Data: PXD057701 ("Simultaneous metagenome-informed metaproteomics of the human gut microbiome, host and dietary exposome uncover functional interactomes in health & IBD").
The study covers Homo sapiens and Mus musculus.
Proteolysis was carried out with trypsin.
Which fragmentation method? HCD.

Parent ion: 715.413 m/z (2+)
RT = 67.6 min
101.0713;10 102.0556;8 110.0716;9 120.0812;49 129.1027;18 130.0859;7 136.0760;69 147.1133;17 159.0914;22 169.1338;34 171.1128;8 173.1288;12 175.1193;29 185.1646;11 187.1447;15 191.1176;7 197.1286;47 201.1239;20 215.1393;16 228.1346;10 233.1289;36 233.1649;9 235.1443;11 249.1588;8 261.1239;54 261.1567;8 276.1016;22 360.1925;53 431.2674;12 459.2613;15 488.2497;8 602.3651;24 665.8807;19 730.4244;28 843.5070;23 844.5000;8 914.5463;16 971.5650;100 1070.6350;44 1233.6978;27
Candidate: VPYVGALQGGLTVR
Confidence in the match: high
Runners-up: none
Mods: none; Calculated mass: 1428.8089 Da; Matched intensity: 77%; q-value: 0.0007; Source protein: Galectin-4 (Lgals4, Q8K419); Protein positions: 196-209; Order not shown by the fragments: G9-V13
Annotation: 175.12: y1 +R; 602.37: y6; 730.42: y7 +Q; 843.51: y8 +L; 914.55: y9 +A; 971.57: y10 +G; 1070.64: y11 +V; 1233.70: y12 +Y; 665.88: y13^2 +P; 197.13: b2 +VP; 360.19: b3 +Y; 459.26: b4 +V; 169.13: a2; 431.27: a4; 171.11: internal GL; 173.13: internal TV-CO; 187.14: internal LT-CO; 201.12: internal TV; 215.14: internal LT; 228.13: internal VGA; 233.13: internal PY-CO; 261.12: internal PY; 488.25: internal PYVGA; 101.07: imm. Q; 136.08: imm. Y